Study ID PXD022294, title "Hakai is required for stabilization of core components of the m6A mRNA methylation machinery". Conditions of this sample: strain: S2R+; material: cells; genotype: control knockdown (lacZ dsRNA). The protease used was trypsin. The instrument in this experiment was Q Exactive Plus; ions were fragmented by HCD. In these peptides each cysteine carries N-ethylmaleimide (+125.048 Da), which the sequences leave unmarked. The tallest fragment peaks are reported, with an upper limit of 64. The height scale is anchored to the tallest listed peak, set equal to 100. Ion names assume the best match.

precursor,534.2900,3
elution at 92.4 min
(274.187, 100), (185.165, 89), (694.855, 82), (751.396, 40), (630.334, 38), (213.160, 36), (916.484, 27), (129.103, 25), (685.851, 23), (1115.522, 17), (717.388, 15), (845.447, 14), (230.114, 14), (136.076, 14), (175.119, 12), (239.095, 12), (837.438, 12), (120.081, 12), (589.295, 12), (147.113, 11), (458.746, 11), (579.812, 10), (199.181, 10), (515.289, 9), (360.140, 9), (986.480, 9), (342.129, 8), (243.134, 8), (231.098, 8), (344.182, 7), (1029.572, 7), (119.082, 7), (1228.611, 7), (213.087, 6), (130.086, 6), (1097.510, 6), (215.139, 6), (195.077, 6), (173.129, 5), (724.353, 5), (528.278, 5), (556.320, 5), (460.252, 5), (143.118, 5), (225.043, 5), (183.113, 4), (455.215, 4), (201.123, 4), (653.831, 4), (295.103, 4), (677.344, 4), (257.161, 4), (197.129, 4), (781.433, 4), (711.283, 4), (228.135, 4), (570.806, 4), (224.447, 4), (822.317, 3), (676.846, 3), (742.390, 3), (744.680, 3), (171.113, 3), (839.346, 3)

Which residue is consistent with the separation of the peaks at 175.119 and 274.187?
The peaks are 99.068 apart, matching valine (V) with residue mass 99.068.

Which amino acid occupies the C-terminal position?
R = arginine.

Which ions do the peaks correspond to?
{"y1 +R": 175.12, "y2 +V": 274.19, "y4 +AD": 460.25, "y5 +E": 589.30, "y6 +K": 717.39, "y7 +Q": 845.45, "y8 +A": 916.48, "y8^2+": 458.75, "y9 +I": 1029.57, "y9^2+": 515.29, "y10^2+ +E": 579.81, "y11^2+ +T": 630.33, "y12^2+ +E": 694.86, "y13^2+ +L": 751.40, "b2 +VL": 213.16, "y2-NH3": 257.16, "y10-H2O^2+": 570.81, "y12-H2O^2+": 685.85, "y13-H2O^2+": 742.39, "a2": 185.17, "int(ET-H2O)": 213.09, "int(LE-CO)": 215.14, "int(ET)": 231.10, "int(LE)": 243.13, "int(ETE-H2O)": 342.13, "int(LET)": 344.18, "int(ETE)": 360.14}

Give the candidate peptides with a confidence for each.
* VLETEIAQKEADVR, probability 99%